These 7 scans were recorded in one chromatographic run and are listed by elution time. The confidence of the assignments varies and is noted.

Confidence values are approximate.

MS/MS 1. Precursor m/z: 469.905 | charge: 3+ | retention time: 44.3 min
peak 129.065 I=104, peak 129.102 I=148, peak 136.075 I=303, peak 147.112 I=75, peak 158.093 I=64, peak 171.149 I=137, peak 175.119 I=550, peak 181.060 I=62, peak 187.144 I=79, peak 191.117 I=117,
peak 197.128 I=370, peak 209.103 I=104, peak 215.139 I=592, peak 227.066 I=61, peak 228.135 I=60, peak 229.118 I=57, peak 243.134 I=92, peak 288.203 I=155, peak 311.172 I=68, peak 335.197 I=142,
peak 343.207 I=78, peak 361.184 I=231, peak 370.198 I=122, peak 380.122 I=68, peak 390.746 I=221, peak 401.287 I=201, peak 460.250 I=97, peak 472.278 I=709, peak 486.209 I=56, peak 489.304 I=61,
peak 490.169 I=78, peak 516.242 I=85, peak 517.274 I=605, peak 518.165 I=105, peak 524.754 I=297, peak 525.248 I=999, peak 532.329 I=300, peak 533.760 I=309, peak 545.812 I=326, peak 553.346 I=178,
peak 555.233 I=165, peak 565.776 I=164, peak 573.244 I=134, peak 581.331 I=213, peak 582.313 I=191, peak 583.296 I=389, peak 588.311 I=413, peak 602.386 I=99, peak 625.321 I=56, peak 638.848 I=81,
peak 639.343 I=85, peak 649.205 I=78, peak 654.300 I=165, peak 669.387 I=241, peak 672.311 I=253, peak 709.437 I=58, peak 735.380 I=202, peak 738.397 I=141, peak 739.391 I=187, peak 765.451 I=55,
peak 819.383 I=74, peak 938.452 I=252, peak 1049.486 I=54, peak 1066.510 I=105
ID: EIVQD[-18.0106]GDHMIIR (toss-up, 45%); EIVQDGD[-18.0106]HMIIR (toss-up, 40%)
The doubt is over which residue is modified.
Fragment matches for the first candidate: {"y1": 175.12, "y2": 288.20, "y3": 401.29, "y4": 532.33, "y5": 669.39, "y5^2": 335.20, "y8": 938.45, "y9": 1066.51, "y9^2": 533.76, "y10^2": 583.30, "b2": 243.13, "y1-NH3": 158.09, "y9-NH3": 1049.49, "y9-H2O^2": 524.75, "y9-NH3^2": 525.25, "a2": 215.14}

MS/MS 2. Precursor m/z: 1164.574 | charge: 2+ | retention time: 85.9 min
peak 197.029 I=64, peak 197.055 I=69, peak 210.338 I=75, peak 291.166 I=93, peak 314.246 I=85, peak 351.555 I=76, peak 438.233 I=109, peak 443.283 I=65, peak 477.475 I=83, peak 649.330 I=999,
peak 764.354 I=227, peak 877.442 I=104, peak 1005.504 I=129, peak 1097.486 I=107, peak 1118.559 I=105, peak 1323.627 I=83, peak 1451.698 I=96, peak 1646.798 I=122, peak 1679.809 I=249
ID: NQKDDVAQTD[-18.0106]LLQIDPNFGSK (long shot, 10%); NQKD[-18.0106]DVAQTDLLQIDPNFGSK (long shot, 10%); NQKDD[-18.0106]VAQTDLLQIDPNFGSK (long shot, 10%); something else (likely, 70%)
The doubt is over which residue is modified.
Fragment matches for the first candidate: {"y3": 291.17, "y4": 438.23, "y6": 649.33, "y7": 764.35, "y8": 877.44, "y9": 1005.50, "b10": 1097.49, "b13": 1451.70, "b15": 1679.81}

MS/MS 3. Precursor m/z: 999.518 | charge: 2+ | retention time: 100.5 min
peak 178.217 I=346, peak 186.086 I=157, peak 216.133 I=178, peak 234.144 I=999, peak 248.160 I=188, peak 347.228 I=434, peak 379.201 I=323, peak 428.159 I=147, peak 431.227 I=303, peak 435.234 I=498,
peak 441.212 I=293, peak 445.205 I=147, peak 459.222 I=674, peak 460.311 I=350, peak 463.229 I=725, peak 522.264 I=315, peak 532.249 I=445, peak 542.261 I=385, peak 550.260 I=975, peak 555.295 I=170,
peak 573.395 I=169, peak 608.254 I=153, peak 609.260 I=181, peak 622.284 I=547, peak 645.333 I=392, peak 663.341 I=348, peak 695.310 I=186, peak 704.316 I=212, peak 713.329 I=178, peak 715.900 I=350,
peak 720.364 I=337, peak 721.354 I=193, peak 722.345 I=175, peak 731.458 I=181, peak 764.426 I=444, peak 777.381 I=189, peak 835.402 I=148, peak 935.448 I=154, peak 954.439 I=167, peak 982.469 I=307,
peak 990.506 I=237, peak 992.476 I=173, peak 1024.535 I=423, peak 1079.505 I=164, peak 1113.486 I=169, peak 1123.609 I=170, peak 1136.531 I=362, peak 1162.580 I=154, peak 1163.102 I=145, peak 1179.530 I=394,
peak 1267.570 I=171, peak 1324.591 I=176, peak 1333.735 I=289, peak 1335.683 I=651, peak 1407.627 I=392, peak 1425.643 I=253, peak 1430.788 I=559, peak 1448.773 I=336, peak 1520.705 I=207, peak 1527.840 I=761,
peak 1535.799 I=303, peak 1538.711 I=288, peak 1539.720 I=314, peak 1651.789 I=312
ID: no reliable match

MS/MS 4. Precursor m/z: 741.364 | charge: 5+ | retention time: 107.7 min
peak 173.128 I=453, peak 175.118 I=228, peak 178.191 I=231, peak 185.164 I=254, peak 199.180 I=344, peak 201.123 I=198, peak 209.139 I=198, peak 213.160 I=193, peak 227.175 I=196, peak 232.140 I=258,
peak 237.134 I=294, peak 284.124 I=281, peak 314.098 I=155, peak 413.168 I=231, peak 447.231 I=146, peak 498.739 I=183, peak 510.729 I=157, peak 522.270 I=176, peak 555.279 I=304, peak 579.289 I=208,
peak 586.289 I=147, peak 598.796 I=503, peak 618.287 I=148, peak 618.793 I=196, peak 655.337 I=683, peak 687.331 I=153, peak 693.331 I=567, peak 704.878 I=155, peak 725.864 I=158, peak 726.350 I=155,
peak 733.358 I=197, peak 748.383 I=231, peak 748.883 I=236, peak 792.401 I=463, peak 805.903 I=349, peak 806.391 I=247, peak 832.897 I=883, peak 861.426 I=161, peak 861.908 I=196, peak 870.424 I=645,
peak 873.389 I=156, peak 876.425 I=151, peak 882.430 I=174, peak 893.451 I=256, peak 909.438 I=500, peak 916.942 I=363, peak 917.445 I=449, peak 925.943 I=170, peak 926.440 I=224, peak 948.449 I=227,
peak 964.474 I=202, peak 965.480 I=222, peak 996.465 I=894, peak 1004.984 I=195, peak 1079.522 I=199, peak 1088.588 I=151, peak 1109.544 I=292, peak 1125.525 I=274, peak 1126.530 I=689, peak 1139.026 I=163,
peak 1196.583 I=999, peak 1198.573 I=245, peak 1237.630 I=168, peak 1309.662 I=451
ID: HVGDLGNVTADKDGVADVSIEDSVISLSGD[-18.0106]HC[+57.0215]IIGR (very likely, 85%); something else (long shot, 15%)
Fragment matches: {"y1": 175.12, "y2": 232.14, "y8": 909.44, "y9": 996.47, "y9^2": 498.74, "y10": 1109.54, "y10^2": 555.28, "y11": 1196.58, "y11^2": 598.80, "y12": 1309.66, "y12^2": 655.34, "y13^2": 704.88, "y14^2": 748.38, "y15^2": 805.90, "y16^2": 870.42, "b2": 237.13, "b5": 522.27, "b6": 579.29, "b7": 693.33, "b8": 792.40, "b9": 893.45, "b9^2": 447.23, "b10": 964.47, "b11": 1079.52, "b17^2": 832.90, "b18^2": 882.43, "b19^2": 925.94, "y16-H2O^2": 861.43, "y16-NH3^2": 861.91, "b9-NH3": 876.43, "b19-H2O^2": 916.94, "b19-NH3^2": 917.45, "b23-H2O^2": 1139.03, "a2": 209.14, "internal-VT-CO": 173.13, "internal-VI-CO": 185.16, "internal-II-CO": 199.18, "internal-VT": 201.12, "internal-VI": 213.16, "internal-II": 227.18, "y14^2+i": 748.88, "b19^2+i": 926.44, "b10+i": 965.48}

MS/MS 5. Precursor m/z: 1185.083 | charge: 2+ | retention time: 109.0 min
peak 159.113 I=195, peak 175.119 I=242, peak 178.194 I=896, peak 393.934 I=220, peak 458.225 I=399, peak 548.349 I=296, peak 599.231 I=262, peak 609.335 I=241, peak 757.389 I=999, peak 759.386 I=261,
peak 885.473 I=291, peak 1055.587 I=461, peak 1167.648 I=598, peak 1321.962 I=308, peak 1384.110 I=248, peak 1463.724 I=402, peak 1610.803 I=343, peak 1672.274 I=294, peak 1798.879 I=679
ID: ITDQIGMFC[+57.0215]FTGLKPEQVER (very likely, 90%)
Fragment matches: {"y1": 175.12, "y6": 757.39, "y7": 885.47, "y9": 1055.59, "y12": 1463.72, "y13": 1610.80, "y15": 1798.88, "b4": 458.23}

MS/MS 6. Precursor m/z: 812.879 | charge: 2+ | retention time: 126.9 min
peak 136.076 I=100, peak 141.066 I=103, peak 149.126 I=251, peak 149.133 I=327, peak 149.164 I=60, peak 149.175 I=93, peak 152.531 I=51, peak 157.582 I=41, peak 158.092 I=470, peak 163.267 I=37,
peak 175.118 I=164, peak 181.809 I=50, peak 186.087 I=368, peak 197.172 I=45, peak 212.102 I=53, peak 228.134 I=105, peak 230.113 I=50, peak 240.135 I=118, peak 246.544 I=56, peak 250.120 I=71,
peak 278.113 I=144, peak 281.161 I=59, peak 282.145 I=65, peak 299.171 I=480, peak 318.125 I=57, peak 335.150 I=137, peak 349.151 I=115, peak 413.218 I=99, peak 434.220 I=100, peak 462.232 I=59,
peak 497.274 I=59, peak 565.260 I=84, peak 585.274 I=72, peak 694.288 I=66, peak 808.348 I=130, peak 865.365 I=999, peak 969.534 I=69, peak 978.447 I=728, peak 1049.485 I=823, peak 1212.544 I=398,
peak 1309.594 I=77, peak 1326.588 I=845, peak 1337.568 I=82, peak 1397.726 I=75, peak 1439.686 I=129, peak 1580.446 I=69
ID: NAINYALGNEMVC[+57.0215]R (near certain, 99%)
Fragment matches: {"y1": 175.12, "y2": 335.15, "y3": 434.22, "y4": 565.26, "y5": 694.29, "y6": 808.35, "y7": 865.37, "y8": 978.45, "y9": 1049.49, "y10": 1212.54, "y11": 1326.59, "y12": 1439.69, "b2": 186.09, "b3": 299.17, "b4": 413.22, "y2-NH3": 318.13, "b3-H2O": 281.16, "b3-NH3": 282.15, "a2": 158.09, "internal-IN": 228.13, "internal-NY-CO": 250.12, "internal-NY": 278.11, "internal-NYA": 349.15, "internal-AINY": 462.23, "Imm-Y": 136.08}

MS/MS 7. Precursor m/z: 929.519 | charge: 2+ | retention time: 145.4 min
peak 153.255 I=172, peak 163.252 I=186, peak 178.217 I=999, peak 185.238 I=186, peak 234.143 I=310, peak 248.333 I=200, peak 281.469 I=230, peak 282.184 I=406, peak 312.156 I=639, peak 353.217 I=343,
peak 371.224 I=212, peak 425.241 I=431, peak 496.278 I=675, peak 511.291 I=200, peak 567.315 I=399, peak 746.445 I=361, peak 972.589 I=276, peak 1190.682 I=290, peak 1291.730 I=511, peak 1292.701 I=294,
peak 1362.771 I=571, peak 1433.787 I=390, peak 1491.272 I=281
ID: [+27.9949]-SVPLAATSMLITQGLISK (toss-up, 40%); something else (toss-up, 60%)
Fragment matches: {"y2": 234.14, "y7": 746.45, "y11": 1190.68, "y12": 1291.73, "y13": 1362.77, "b3": 312.16, "b4": 425.24, "b5": 496.28, "b6": 567.32, "internal-PLA": 282.18, "internal-PLAA": 353.22}

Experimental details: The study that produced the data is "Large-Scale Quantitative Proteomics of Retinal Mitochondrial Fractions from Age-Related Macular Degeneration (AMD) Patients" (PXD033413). The material is from Homo sapiens. Sample details: material: retinal pigment epithelium, organelle-enriched fraction; clinical group: early AMD (Minnesota Grading System stage 2). Digestion of the proteins employed trypsin. Instrument = Orbitrap Fusion Lumos.